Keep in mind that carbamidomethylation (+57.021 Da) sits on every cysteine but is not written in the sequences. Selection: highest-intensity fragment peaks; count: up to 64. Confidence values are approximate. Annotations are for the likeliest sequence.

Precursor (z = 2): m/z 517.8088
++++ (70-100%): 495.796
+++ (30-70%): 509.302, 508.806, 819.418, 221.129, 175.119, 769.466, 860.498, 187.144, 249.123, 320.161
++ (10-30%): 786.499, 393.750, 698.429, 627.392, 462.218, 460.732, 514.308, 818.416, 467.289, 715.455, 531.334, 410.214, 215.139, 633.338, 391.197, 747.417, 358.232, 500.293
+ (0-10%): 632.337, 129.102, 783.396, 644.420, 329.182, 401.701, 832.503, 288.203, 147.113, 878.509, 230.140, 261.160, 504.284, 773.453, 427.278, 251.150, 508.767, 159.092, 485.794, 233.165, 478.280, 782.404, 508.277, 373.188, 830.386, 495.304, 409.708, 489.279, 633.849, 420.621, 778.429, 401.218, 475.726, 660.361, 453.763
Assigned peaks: {"y1 +R": 175.119, "y2 +L": 288.203, "y4 +SR": 531.334, "y5 +L": 644.420, "y6 +A": 715.455, "y6(2+)": 358.232, "y7 +A": 786.499, "y7(2+)": 393.750, "y8(2+) +F": 467.289, "b2 +TF": 249.123, "b3 +A": 320.161, "b4 +A": 391.197, "b5 +L": 504.284, "b7 +SR": 747.417, "b8 +L": 860.498, "y3-NH3": 427.278, "y4-NH3": 514.308, "y5-NH3": 627.392, "y6-NH3": 698.429, "y7-NH3": 769.466, "b4-H2O": 373.188, "a2": 221.129, "a8": 832.503, "precursor-H2O(2+)": 508.806}
Leading candidate: TFAALSRLR (confident, 99%)
Calculated mass: 1033.6033 Da
Mass error: -0.2 ppm
Share of listed intensity explained: 50%
Bond coverage: 7 of 8
Neutral mass: 1033.603 Da

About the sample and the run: Conditions of this sample: run type: standard. Fragmentation type: HCD. Material: synthetic peptides.